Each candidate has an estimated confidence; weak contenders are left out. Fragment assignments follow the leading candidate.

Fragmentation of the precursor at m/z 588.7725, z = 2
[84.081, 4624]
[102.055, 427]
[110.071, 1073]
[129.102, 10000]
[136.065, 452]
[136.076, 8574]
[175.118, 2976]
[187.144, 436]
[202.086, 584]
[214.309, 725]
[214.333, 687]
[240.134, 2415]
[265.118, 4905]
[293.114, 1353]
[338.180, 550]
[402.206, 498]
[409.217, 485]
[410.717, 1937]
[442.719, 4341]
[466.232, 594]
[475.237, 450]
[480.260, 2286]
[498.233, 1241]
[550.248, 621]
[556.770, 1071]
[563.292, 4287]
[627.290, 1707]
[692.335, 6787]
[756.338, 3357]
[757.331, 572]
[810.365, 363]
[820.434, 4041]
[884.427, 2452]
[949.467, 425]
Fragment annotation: {"y1+ +R": 175.118, "y2+ +Y": 338.180, "y3+ +A": 409.217, "y4+ +A": 480.260, "y5+ +M(ox)": 627.290, "y6+ +E": 756.338, "y7+ +K": 884.427, "y7++": 442.719, "b2+ +YE": 293.114, "b4+ +KE": 550.248, "y5-CH4SO+": 563.292, "y6-CH4SO+": 692.335, "y7-CH4SO+": 820.434, "y7-CH4SO++": 410.717, "y8-CH4SO+": 949.467, "y8-H2O++": 498.233, "a2+": 265.118, "precursor-CH4SO++": 556.770, "immonium K-NH3": 84.081, "immonium E": 102.055, "immonium Y": 136.076}
Peptide call: YEKEM(ox)AAYR
ID confidence: 99%
PTMs: oxidation on M5 | Formula: C51H77N13O17S | Calculated monoisotopic mass: 1175.5281 Da | Precursor mass error: +2.0 ppm | Backbone bonds with an ion: 7 of 8 | Species: Dreissena polymorpha | Measured neutral mass: 1175.530 Da | Residues the ladder does not order: Y1-E2

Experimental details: The material is from Dreissena polymorpha. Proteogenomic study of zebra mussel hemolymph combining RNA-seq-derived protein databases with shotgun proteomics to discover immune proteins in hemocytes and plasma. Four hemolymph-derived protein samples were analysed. The proteins had been digested by trypsin. Acquisition instrument: Q Exactive.